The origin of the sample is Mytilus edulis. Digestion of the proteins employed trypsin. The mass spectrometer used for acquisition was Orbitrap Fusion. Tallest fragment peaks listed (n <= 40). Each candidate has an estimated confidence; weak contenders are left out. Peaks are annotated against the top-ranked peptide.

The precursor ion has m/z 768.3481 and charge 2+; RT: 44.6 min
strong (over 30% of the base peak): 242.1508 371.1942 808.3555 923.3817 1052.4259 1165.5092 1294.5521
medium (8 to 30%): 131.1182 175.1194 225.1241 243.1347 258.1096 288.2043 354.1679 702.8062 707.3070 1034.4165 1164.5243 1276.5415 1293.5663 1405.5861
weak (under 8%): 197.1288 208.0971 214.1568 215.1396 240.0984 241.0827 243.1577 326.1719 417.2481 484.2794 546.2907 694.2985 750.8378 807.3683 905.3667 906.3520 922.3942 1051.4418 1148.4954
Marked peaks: y1 = 175.1194; a2 = 214.1568; int. EL-CO = 215.1396; b2-NH3 = 225.1241; int. QE-H2O = 240.0984; b2 = 242.1508; int. EL = 243.1347; int. QE = 258.1096; y2 = 288.2043; b3-NH3 = 354.1679; b3 = 371.1942; y3 = 417.2481; b4 = 484.2794; y4 = 546.2907; y11-H2O++ = 702.8062; y5 = 707.3070; y6 = 808.3555; y7-H2O = 905.3667; y7-NH3 = 906.3520; y7 = 923.3817; y8-H2O = 1034.4165; y8 = 1052.4259; y9 = 1165.5092; y10-H2O = 1276.5415; y10 = 1294.5521; y11-NH3 = 1405.5861
Match: IQELEDTC[+58.0055]EQ[+0.9840]LR (prob. 0.99)
Modified residues: carboxymethylation on C8 and deamidation on Q10
Chemical formula: C62H102N16O27S
Calculated monoisotopic mass: 1534.6821 Da
Explained intensity: 87%
Protein match: Paramyosin (MEDL_24660, A0A8S3RM96)
Taxon: Mytilus edulis
Neutral mass: 1534.682 Da
Stretches of unproven order: I1-Q2